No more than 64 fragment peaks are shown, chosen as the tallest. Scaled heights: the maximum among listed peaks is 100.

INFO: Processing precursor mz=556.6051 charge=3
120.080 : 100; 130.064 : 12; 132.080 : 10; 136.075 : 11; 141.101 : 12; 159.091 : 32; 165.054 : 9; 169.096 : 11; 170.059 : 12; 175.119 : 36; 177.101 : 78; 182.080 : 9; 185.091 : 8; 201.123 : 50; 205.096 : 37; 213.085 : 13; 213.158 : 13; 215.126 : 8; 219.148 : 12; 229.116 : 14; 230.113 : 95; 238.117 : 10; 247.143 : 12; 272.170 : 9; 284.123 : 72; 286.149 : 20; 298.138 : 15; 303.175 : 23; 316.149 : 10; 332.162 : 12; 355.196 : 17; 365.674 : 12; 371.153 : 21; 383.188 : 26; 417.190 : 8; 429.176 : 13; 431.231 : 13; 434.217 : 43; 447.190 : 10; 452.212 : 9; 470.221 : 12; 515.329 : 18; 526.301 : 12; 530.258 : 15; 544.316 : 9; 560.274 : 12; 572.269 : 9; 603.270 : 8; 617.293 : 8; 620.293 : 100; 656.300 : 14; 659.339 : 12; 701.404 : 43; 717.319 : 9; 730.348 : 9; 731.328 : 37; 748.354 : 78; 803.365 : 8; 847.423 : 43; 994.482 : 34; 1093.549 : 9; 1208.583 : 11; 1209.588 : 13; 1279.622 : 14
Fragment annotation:
120.08  immonium F
141.10  int PA-28
159.09  immonium W
169.10  int PA
175.12  y1
177.10  a2
185.09  int SP
205.10  b2
219.15  int VF-28
247.14  int VF
284.12  int PAD
286.15  y2-17
303.18  y2
332.16  int FSP
371.15  int SPAD
383.19  int PADV
417.19  y3-17
434.22  y3
530.26  int PADVF
603.27  y4-17
620.29  y4
656.30  b7-18
731.33  y5-17
748.35  y5
803.37  b8-18
847.42  y6
994.48  y7
1093.55  y8
1208.58  y9
1209.59  y9 iso1
1279.62  y10
Candidate peptides:
* GFSPADVFVQWMQR | 99%
Mods: none; Molecular formula: C77H110N20O20S; Precursor mass error: +0.5 ppm; Share of listed intensity explained: 64%; Neutral mass: 1666.793 Da

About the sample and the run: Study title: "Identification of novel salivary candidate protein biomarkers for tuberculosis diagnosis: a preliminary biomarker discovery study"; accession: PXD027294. The sample derives from Homo sapiens. Saliva from people presenting with symptoms suggestive of tuberculosis was profiled by label-free shotgun proteomics to find candidate diagnostic protein biomarkers. Eleven confirmed TB cases were age-matched with eleven patients with other respiratory diseases, and pooled TB and non-TB samples were also run. Recorded for this sample: material: saliva. Digest: trypsin. The fragmentation method was HCD, and the measurements were made on Q Exactive.